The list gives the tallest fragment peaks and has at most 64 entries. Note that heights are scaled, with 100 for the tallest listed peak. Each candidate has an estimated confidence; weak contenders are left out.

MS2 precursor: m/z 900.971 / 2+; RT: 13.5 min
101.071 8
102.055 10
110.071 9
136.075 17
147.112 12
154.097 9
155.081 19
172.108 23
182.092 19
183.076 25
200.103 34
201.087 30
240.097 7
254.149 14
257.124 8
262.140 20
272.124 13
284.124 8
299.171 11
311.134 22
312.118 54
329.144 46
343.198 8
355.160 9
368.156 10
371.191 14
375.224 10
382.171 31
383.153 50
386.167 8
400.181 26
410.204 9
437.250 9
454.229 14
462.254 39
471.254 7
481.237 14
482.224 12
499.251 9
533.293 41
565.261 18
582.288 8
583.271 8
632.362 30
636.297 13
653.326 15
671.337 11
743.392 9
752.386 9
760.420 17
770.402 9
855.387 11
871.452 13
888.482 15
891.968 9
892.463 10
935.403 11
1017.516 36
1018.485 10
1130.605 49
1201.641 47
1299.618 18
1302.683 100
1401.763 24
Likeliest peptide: QAEAVTALEQQVASLDK
Confidence: very high
Monoisotopic mass: 1799.9265 Da; Explained intensity: 82%; Backbone bonds with an ion: 15 of 16; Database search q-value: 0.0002; Order not fixed by the main ion series: Q1-A2
Identified fragments:
147.11: y1
262.14: y2
375.22: y3
462.25: y4
533.29: y5
632.36: y6
760.42: y7
888.48: y8
1017.52: y9
1130.61: y10
1201.64: y11
1302.68: y12
1401.76: y13
200.10: b2
329.14: b3
400.18: b4
499.25: b5
671.34: b7
743.39: y7-NH3
871.45: y8-NH3
182.09: b2-H2O
183.08: b2-NH3
311.13: b3-H2O
312.12: b3-NH3
382.17: b4-H2O
383.15: b4-NH3
481.24: b5-H2O
482.22: b5-NH3
582.29: b6-H2O
583.27: b6-NH3
653.33: b7-H2O
101.07: a1
172.11: a2
471.25: a5
891.97: precursor-H2O++
892.46: precursor-NH3++
201.09: int. AE
257.12: int. QQ
272.12: int. AEA
299.17: int. QVA
343.20: int. AVTA
368.16: int. EQQ-H2O
371.19: int. LEQ
386.17: int. EQQ
102.06: Imm-E

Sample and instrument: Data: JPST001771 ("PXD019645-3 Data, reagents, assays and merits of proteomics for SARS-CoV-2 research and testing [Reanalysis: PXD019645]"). Sample details: material: cells. Peptides were generated by digestion with trypsin. The data come from Orbitrap Fusion Lumos.